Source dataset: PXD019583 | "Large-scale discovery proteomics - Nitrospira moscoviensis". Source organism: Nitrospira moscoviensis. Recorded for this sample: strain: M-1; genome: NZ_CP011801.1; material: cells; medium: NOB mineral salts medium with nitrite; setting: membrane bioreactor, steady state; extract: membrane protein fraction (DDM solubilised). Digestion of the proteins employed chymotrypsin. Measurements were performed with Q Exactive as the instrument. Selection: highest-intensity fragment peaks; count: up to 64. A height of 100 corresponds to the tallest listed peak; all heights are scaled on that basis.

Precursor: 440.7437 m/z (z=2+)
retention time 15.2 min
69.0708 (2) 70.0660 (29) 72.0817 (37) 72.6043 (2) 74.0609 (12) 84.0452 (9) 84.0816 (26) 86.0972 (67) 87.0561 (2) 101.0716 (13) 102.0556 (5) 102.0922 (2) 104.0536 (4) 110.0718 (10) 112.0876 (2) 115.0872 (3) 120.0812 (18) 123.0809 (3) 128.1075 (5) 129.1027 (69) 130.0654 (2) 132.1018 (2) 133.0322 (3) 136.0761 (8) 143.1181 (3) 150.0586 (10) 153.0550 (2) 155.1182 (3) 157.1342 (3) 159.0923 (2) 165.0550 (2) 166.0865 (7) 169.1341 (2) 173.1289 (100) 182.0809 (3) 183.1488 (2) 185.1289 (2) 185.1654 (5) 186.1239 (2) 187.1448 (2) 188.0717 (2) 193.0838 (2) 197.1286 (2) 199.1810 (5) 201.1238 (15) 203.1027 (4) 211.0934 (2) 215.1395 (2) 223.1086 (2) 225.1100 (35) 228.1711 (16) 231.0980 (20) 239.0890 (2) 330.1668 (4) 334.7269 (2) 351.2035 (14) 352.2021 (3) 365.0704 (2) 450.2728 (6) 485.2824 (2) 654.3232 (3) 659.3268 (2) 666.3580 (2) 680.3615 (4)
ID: TVTEVKGF, probability 0.70; something else, probability 0.30
Neutral mass: 879.473 Da
Fragment assignments: y1 166.0865, y2 223.1086, y3 351.2035, y4 450.2728, y6 680.3615, b2 201.1238, a1 74.0609, a2 173.1289, int. VTE 330.1668, imm(V) 72.0817, imm(E-H2O) 84.0452, imm(K-NH3) 84.0816, imm(E) 102.0556, imm(F) 120.0812